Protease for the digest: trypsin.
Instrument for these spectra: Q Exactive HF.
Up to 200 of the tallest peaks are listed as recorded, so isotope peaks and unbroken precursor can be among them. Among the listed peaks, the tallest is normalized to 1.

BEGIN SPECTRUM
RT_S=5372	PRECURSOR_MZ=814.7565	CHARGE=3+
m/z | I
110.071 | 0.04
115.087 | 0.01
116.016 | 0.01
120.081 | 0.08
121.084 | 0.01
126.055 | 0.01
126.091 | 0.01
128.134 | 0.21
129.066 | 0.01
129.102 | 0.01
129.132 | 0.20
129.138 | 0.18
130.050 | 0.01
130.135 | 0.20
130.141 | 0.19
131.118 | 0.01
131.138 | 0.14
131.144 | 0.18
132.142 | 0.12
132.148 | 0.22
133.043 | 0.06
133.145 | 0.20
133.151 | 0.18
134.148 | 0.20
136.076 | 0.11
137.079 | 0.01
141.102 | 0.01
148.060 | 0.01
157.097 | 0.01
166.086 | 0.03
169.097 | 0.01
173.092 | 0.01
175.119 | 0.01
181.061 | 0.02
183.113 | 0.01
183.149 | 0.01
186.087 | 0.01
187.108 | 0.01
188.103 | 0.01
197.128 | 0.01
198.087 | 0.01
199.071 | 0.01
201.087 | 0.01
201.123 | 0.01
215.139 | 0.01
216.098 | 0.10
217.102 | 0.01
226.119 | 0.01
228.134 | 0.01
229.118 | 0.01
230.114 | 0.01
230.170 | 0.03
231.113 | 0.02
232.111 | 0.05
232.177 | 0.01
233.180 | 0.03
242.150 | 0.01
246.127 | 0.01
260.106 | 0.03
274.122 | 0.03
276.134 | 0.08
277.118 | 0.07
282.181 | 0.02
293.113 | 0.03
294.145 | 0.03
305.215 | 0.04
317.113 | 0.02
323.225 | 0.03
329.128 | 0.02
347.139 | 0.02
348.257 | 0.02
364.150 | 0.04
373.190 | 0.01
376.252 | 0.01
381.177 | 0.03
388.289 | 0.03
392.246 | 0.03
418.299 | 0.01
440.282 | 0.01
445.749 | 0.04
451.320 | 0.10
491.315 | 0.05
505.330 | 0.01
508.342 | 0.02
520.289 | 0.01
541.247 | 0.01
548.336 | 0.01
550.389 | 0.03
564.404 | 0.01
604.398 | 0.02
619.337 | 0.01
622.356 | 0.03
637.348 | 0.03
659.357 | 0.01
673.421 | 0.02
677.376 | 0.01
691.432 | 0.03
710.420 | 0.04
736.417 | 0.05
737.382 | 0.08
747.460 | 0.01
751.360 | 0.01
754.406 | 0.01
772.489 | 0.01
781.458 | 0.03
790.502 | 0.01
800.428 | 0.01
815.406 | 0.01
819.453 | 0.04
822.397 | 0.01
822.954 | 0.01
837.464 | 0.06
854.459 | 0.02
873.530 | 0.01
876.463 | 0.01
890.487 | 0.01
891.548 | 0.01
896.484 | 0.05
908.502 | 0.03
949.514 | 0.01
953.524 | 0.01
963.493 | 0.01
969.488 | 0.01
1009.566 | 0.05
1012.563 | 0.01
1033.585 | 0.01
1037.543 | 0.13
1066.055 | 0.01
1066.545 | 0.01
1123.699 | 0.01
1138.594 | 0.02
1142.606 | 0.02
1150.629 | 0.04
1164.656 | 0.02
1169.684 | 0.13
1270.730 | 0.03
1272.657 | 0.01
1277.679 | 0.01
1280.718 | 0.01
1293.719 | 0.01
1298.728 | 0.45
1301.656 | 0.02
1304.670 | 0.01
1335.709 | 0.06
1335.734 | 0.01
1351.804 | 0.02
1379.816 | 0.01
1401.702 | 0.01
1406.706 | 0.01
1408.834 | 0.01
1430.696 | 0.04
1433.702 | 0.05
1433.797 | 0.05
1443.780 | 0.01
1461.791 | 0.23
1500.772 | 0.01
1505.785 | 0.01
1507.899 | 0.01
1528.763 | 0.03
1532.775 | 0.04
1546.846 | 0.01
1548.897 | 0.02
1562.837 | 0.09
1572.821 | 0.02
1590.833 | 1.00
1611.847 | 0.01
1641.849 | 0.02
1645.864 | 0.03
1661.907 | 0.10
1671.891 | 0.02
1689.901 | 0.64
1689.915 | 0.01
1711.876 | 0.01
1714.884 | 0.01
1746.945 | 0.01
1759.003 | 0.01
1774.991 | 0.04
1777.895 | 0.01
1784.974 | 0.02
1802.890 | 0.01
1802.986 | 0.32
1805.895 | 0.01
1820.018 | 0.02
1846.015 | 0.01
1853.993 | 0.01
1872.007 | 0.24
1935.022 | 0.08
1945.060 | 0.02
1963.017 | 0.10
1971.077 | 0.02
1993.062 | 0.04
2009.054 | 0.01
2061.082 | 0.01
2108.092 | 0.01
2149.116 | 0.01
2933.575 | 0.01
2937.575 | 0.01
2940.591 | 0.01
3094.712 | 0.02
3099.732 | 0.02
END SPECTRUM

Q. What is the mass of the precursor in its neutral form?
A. 2441.248 Da, where the mass equals 3 times (m/z − 1.00728).

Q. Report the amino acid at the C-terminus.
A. F (phenylalanine).

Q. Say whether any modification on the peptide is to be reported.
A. Yes, list a TMTpro tag on the N-terminus, a TMTpro tag on K5 and carbamidomethylation on C11.

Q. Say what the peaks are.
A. 166.086: y1+, 294.145: y2+, 381.177: y3+, 392.246: b1+, 491.315: b2+, 622.356: b3+, 737.382: b4+, 1169.684: b5+, 1298.728: b6+, 1461.791: b7+, 1590.833: b8+, 1689.901: b9+, 1802.986: b10+, 1963.017: b11+, 2149.116: b13+, 276.134: y2-H2O+, 277.118: y2-NH3+, 364.150: y3-NH3+, 1802.890: y12-H2O+, 1280.718: b6-H2O+, 1443.780: b7-H2O+, 1572.821: b8-H2O+, 1671.891: b9-H2O+, 1784.974: b10-H2O+, 1066.055: b13-H2O++, 1270.730: a6+, 1433.797: a7+, 1562.837: a8+, 1661.907: a9+, 1774.991: a10+, 1935.022: a11+, 169.097: VS-H2O internal, 187.108: VS internal, 188.103: SQ-CO internal, 198.087: SQ-H2O internal, 201.123: EV-CO internal, 216.098: SQ internal, 229.118: EV internal, 232.111: C(+57.02)V-CO internal, 246.127: LC(+57.02)-CO internal, 260.106: C(+57.02)V internal, 274.122: LC(+57.02) internal, 293.113: EY internal, 329.128: C(+57.02)VS-H2O internal, 347.139: C(+57.02)VS internal, 373.190: VLC(+57.02) internal, 548.336: DK(+304.21) internal, 677.376: DK(+304.21)E internal, 854.459: K(+304.21)EYE internal, 120.081: immonium F, 133.043: immonium C(cam), 136.076: immonium Y, 305.215: tag ion, 128.134: tag reporter, 129.132: tag reporter, 129.138: tag reporter, 130.135: tag reporter, 130.141: tag reporter, 131.138: tag reporter, 131.144: tag reporter, 132.142: tag reporter, 132.148: tag reporter, 133.145: tag reporter, 133.151: tag reporter, 134.148: tag reporter, 121.084: immonium F isotope, 137.079: immonium Y isotope, 217.102: SQ internal isotope

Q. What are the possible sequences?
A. (+304.21)-SVMDK(+304.21)EYEVLC(+57.02)VSQF (confidence 99%)

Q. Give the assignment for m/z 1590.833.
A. At m/z 1590.833: b8+, corresponding to the first 8 residues (SVMDKEYE), charge 1+.